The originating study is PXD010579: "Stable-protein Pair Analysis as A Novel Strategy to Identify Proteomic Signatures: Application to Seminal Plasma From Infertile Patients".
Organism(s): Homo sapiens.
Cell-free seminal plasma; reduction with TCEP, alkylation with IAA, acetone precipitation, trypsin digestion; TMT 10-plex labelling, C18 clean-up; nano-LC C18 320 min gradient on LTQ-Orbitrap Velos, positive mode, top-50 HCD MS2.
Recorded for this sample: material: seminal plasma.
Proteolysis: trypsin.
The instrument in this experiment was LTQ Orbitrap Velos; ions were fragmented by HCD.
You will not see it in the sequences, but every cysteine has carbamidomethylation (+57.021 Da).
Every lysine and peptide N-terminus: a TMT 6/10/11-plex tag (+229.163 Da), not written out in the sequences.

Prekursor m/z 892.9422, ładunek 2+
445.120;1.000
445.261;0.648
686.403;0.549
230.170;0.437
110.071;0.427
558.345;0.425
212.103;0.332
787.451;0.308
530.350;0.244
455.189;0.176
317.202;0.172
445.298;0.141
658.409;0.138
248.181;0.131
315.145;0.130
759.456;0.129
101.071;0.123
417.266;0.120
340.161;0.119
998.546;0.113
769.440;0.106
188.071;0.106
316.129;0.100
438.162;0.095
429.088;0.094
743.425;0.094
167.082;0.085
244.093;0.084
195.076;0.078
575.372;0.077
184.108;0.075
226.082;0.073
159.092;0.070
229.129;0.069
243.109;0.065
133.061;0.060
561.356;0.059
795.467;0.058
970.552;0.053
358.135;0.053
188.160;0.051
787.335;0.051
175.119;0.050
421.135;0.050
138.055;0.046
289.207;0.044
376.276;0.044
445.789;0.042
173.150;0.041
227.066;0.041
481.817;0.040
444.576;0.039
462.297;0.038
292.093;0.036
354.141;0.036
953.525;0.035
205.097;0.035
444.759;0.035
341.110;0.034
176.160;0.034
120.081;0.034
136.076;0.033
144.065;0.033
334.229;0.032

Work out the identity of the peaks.
y1 +W at 205.097, y6 at 787.335, b1 +S at 317.202, b2 +Q at 445.261, b3 +I at 558.345, b4 +Q at 686.403, b5 +T at 787.451, b7 +PN at 998.546, y2-H2O at 315.145, y2-NH3 at 316.129, b5-H2O at 769.440, a1 at 289.207, a2 at 417.266, a3 at 530.350, a4 at 658.409, a5 at 759.456, a7 at 970.552, int. PNQ at 340.161, int. NQD at 358.135, int. PNQD at 455.189, immonium Q at 101.071, immonium W at 159.092, tag ion at 230.170

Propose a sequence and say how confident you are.
1) SQIQTPNPNQDQW | very high

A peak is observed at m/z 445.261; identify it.
m/z: 445.261 | Ion: b2 | Description: the first 2 residues (SQ), charge 1+

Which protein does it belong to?
Semenogelin-2 (SEMG2, Q02383), residues 506 to 518.

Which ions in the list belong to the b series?
b1, b2, b3, b4, b5 and b7.